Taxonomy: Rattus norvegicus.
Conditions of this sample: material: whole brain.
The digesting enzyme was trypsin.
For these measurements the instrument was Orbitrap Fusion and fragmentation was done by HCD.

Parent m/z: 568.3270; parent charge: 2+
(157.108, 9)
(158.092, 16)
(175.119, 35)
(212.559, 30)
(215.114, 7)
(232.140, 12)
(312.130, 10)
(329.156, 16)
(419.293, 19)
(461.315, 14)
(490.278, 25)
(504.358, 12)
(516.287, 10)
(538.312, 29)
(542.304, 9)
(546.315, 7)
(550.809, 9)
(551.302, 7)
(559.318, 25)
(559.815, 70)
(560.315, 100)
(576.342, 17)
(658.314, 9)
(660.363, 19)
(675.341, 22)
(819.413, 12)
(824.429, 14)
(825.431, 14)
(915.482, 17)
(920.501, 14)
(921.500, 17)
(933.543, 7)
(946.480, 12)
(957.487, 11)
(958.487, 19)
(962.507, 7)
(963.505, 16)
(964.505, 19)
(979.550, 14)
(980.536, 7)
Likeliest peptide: (+304.21)-RDTINGR (0.95)
Theoretical neutral mass: 1134.6430 Da | Mass error: -3.1 ppm | Cleavages seen: 4 of 6 | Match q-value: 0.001 | Measured neutral mass: 1134.639 Da
Assigned peaks:
175.119  y1
232.140  y2
560.315  y5
675.341  y6
461.315  b1
576.342  b2
157.108  y1-H2O
158.092  y1-NH3
215.114  y2-NH3
329.156  y3-NH3
542.304  y5-H2O
658.314  y6-NH3
660.363  b3-NH3
559.318  p-H2O++
559.815  p-NH3++